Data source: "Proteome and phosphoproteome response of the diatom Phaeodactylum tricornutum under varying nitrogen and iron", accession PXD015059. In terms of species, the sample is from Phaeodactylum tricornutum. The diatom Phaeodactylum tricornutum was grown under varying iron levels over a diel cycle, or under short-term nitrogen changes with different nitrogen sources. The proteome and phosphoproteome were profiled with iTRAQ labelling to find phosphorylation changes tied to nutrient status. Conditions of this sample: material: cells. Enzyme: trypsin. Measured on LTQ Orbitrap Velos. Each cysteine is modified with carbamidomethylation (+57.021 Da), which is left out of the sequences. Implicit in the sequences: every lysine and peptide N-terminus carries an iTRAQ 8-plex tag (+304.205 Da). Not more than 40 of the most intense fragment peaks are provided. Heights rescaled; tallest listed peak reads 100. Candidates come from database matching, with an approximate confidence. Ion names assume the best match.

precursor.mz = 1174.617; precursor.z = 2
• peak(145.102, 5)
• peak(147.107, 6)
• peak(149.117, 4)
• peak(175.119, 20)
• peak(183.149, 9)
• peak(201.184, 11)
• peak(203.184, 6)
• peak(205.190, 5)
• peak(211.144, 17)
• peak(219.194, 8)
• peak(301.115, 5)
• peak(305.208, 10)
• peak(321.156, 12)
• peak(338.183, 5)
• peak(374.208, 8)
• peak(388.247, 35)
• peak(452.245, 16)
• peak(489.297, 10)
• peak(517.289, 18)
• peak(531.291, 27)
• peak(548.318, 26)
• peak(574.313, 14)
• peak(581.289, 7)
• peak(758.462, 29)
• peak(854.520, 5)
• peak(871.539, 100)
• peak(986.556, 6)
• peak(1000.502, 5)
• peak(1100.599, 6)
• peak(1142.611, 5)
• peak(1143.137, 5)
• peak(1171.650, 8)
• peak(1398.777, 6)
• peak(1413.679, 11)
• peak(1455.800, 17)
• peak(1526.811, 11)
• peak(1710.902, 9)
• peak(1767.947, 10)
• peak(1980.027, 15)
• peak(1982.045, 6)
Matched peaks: y1 (175.119) | y2 (338.183) | y4 (548.318) | y6 (758.462) | y7 (871.539) | y8 (986.556) | y9 (1100.599) | y10 (1171.650) | y13 (1398.777) | y14 (1455.800) | y15 (1526.811) | y17 (1710.902) | y18 (1767.947) | b1 (452.245) | b2 (581.289) | y2-NH3 (321.156) | y4-NH3 (531.291) | y7-NH3 (854.520) | b2-CH4SO (517.289) | b3-CH4SO (574.313) | b9-CH4SO (1000.502) | parent-CH4SO++ (1142.611) | internal LP-CO (183.149) | internal LP (211.144) | internal AND (301.115) | internal PLY (374.208)
Proposed peptide: M(ox)EGPSAGGGLANDLPLPLYR
Probability correct: 99%
Competing matches: none found
Formula: C96[13C]7H166N27[15N]O32S | Monoisotopic mass: 2347.2149 Da | Share of listed intensity explained: 74% | Protein match: Uncharacterized protein (PTTT1_LOCUS28047, A0A8J9S923) | Protein's organism: Phaeodactylum tricornutum | Residues the ladder does not order: P4-S5, G8-L10, P15-L16, P17-L18